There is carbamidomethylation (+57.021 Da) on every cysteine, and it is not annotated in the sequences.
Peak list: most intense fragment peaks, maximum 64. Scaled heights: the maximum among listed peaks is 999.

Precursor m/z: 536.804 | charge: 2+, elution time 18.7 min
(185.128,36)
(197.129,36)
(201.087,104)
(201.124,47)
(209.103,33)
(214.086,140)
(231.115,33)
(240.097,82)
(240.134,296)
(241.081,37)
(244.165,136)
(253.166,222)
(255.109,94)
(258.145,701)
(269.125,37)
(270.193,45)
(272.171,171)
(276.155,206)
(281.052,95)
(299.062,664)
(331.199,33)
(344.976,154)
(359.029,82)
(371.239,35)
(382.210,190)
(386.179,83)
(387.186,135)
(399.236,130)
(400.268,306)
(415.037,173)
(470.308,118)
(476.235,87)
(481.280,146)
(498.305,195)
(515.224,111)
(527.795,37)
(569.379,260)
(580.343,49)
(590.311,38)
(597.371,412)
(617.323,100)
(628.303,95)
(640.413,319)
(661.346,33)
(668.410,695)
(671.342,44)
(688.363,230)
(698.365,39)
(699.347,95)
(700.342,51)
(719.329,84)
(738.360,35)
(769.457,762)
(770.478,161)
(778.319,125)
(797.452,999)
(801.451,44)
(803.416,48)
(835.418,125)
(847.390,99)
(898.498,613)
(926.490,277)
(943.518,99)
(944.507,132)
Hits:
1) LREVVAEEK [99%]
Modifications: none | Elemental formula: C46H81N13O16 | Cleavages seen: 7 of 8 | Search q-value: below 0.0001 | From protein: Dynein regulatory complex subunit 2 (LMXM_28_0050, E9AZG6) | Position in protein: 44-52 | Organism: Leishmania mexicana | Observed mass: 1071.593 Da
Annotated peaks: 201.087 [int AE], 253.166 [b2-NH3], 258.145 [y2-H2O], 270.193 [b2], 276.155 [y2], 371.239 [a3], 382.210 [b3-NH3], 387.186 [y3-H2O], 399.236 [b3], 470.308 [a4], 476.235 [y4], 481.280 [b4-NH3], 498.305 [b4], 527.795 [parent-H2O²⁺], 569.379 [a5], 580.343 [b5-NH3], 597.371 [b5], 640.413 [a6], 668.410 [b6], 769.457 [a7], 797.452 [b7], 803.416 [y7], 898.498 [a8], 926.490 [b8]

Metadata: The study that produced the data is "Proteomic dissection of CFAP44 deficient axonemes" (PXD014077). Organism(s): Leishmania mexicana MHOM/GT/2001/U1103. The sample: strain: MHOM/GT/2001/U1103 Cas9 T7; material: flagellar skeletons (axonemes) of promastigotes; genotype: parental (Cas9 T7); extract: detergent- and salt-insoluble flagellar skeleton fraction. The protease used was trypsin. Instrument and fragmentation method: Q Exactive, HCD.